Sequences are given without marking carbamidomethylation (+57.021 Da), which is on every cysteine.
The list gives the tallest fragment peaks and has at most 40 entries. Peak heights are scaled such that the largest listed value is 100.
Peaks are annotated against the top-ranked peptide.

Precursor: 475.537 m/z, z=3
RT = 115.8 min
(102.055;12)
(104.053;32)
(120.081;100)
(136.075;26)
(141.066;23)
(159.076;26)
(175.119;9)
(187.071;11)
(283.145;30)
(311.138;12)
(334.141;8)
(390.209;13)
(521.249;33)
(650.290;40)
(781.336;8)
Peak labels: {"y1": 175.12, "y3": 390.21, "y4": 521.25, "y5": 650.29, "y6": 781.34, "b2": 187.07, "b3": 334.14, "a2": 159.08, "FY-CO internal": 283.15, "FY internal": 311.14, "immonium E": 102.06, "immonium M": 104.05, "immonium F": 120.08, "immonium Y": 136.08}
Best match: GEFYFMEMNTR
Posterior probability: 0.99
Share of listed intensity explained: 94%; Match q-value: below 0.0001; Taxon: Caenorhabditis elegans; Stretches of unproven order: G1-E2, Y4-F5, N9-T10

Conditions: The sample originates from Caenorhabditis elegans. The sample: material: whole animals, neuronal proteins labelled by TurboID; genotype: pan-neuronal pkc-1(A160E) gain of function; pan-neuronal TurboID; time: young adult; extract: streptavidin-enriched proteins, total peptides. The proteins were cleaved with trypsin. Spectra were acquired by HCD fragmentation; the instrument was Q Exactive HF.